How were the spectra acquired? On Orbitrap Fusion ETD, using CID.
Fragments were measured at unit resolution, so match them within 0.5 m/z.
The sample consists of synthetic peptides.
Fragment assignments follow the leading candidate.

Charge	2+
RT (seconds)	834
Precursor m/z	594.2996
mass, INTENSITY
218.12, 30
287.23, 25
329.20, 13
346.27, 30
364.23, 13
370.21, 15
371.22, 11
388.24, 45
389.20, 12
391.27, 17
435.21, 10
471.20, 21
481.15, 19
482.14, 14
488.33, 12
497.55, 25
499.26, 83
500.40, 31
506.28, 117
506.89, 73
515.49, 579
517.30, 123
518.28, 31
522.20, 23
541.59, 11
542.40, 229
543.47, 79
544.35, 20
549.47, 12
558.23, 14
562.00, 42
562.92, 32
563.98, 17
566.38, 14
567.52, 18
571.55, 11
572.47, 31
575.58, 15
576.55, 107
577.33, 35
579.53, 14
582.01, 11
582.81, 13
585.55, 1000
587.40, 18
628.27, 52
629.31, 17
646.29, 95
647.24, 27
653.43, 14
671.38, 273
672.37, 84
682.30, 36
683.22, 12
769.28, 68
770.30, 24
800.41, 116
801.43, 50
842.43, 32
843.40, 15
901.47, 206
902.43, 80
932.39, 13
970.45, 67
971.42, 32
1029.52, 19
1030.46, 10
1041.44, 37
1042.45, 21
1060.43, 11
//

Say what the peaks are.
y2 +AK (218.12), y3 +Q (346.27), y5 +PV (542.40), y6 +E (671.38), y7 +E (800.41), y8 +T (901.47), y9++ +Q (515.49), b3 +SAQ (287.23), b4 +T (388.24), b5 +E (517.30), b6 +E (646.29), b8 +PV (842.43), b9 +Q (970.45), b10 +A (1041.44), y9-H2O++ (506.28), b5-H2O (499.26), b6-H2O (628.27), precursor-H2O++ (585.55), b4 13C (389.20), b5-H2O 13C (500.40), b5 13C (518.28), y5 13C (543.47), b6 13C (647.24), y6 13C (672.37), y7 13C (801.43), b8 13C (843.40), y8 13C (902.43), b9 13C (971.42), b10 13C (1042.45)

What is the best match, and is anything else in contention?
SAQTEEPVQAK
Est. probability: 99%

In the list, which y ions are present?
y2, y3, y5, y6, y7, y8 and y9.

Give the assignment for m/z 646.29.
The ion observed at m/z 646.29 is b6. It represents the first 6 residues (SAQTEE), charge 1+.

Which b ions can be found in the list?
b3, b4, b5, b6, b8, b9 and b10.